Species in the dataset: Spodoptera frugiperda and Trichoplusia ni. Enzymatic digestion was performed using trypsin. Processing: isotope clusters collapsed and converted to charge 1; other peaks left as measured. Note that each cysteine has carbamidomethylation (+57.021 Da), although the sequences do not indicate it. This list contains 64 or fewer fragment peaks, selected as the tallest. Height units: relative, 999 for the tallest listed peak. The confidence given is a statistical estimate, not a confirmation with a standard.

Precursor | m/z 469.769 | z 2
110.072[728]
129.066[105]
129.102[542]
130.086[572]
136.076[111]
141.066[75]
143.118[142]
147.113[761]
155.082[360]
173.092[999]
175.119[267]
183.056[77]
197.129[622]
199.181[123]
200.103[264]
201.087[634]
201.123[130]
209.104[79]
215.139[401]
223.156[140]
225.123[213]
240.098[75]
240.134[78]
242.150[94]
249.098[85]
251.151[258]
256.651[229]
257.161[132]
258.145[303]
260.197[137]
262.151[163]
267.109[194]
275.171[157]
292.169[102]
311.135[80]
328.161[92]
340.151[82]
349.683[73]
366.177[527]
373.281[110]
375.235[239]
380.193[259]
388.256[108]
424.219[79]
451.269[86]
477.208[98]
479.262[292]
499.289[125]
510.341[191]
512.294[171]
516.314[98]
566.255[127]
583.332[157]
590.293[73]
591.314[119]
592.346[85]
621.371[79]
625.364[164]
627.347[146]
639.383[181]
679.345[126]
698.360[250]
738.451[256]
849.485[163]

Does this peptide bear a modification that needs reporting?
The answer is no.

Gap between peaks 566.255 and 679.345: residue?
The spacing of 113.090 matches leucine or isoleucine (L/I), whose residue mass is 113.084.

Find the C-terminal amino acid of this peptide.
That is lysine (K).

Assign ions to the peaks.
147.113 = y1, 260.197 = y2, 373.281 = y3, 510.341 = y4, 639.383 = y5, 738.451 = y6, 201.087 = b2, 566.255 = b5, 679.345 = b6, 129.102 = y1-H2O, 130.086 = y1-NH3, 621.371 = y5-H2O, 849.485 = y7-H2O, 173.092 = a2, 366.177 = internal VEH, 380.193 = internal EHI, 479.262 = internal VEHI, 110.072 = imm(H)

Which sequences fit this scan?
AEVEHIIK, 0.99